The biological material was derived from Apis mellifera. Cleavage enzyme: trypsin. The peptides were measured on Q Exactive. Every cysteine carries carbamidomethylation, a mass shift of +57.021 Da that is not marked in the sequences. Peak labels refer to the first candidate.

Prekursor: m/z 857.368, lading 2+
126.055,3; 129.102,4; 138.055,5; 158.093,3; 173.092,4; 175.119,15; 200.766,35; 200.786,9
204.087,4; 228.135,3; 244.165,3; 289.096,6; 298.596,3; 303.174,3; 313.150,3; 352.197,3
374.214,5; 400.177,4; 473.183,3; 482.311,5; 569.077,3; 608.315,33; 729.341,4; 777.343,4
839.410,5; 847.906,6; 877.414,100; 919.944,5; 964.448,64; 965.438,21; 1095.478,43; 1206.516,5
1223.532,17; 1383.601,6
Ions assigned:
ion	m/z
y1 +R	175.12
y2 +Q	303.17
y3 +A	374.21
y5 +AY	608.32
y8 +PGD	877.41
y9 +S	964.45
y10 +M	1095.48
y11 +Q	1223.53
b2 +AT	173.09
y1-17	158.09
y11-17	1206.52
b4-18	313.15
b5-18	473.18
int. CQ	289.10
Putative IDs:
  ATGTCQMSPGDAYAQR: very high
Cleavages seen: 9 of 15
Organism: Apis mellifera
Residues the ladder does not order: A1-T2, G3-C5, P9-D11, A12-Y13